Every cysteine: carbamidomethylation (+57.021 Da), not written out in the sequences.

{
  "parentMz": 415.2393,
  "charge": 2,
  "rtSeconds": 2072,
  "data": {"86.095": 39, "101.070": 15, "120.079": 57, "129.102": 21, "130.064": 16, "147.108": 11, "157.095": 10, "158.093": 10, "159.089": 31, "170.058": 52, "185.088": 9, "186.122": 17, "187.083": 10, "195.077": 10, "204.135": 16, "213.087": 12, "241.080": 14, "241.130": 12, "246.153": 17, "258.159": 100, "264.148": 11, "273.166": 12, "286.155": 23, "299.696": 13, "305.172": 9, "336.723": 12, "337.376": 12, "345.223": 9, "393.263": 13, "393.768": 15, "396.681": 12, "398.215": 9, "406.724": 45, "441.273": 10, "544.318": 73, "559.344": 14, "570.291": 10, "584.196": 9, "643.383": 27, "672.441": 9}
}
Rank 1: WVQGIAR
Confidence: 90%
Other candidates: none close
Modifications: none | Chemical formula: C38H60N12O9 | Calculated mass: 828.4606 Da | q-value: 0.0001 | Source protein: Signal peptidase (sec11, I3R0I7) | Location: 200-206 | Observed mass: 828.464 Da | Residues the ladder does not order: Q3-I5, A6-R7
Labelled peaks: 86.10 = immonium L/I, 101.07 = immonium Q, 158.09 = y(1)-17, 159.09 = immonium W, 246.15 = y(2), 258.16 = a(2), 264.15 = y(5)-17(2+), 286.16 = b(2), 406.72 = precursor-17(2+), 544.32 = y(5), 643.38 = y(6)

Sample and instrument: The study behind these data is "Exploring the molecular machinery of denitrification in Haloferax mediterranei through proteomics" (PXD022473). Sample from Haloferax mediterranei ATCC 33500. Sample details: strain: R-4 (ATCC 33500); material: membrane fraction (detergent micelles); genotype: wild type; treatment: anaerobic with 50 mM nitrate (denitrifying); time: 6 days anaerobic incubation; medium: 20% salt water with 0.5% yeast extract; extract: Triton X-100 solubilised membrane proteins; method: reversed-phase peptide LC, positive ESI QTOF, Auto MS/MS. Enzyme: trypsin. Fragmentation = CID.